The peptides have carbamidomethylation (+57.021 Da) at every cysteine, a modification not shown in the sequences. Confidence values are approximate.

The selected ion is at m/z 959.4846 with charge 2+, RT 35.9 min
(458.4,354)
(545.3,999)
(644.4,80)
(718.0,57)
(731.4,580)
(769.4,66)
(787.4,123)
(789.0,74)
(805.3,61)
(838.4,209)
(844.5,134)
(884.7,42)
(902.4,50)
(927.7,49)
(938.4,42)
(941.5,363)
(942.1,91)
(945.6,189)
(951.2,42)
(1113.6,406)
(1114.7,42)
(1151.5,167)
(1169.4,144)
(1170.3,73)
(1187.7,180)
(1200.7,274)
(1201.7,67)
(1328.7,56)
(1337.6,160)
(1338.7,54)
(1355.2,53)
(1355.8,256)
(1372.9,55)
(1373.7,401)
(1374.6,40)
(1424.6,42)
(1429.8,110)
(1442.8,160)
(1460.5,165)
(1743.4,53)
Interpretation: DIIM(ox)TQSPATLSVTPGDR
Reliability: high, 98%
Modified residues: oxidation on M4
Calculated monoisotopic mass: 1916.9513 Da
Backbone bonds with an ion: 11 of 17
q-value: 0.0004
Source protein: Anti-HIV-1 reverse transcriptase single-chain variable (Igkv5-39, Q65ZI1)
Protein positions: 2-19
Taxon: Mus musculus
Order not shown by the fragments: D1-I3, T14-R18
Annotated peaks:
545.3  y(5)
644.4  y(6)
731.4  y(7)
787.4  b(7)-18
789.0  y(15)^2
844.5  y(8)
884.7  b(8)-18
902.4  b(8)
945.6  y(9)
1113.6  y(11)
1114.7  y(11) M+1
1187.7  b(11)
1200.7  y(12)
1201.7  y(12) M+1
1328.7  y(13)
1355.8  b(13)-18
1373.7  b(13)
1374.6  b(13) M+1
1429.8  y(14)

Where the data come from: Derived from Mus musculus. Sample conditions: material: heart ventricle lysate; treatment: no antibody (beads only). The sample was digested using trypsin. Fragment spectra were generated by CID and measured on LTQ Orbitrap Discovery. Fragment m/z values are accurate only to about 0.5.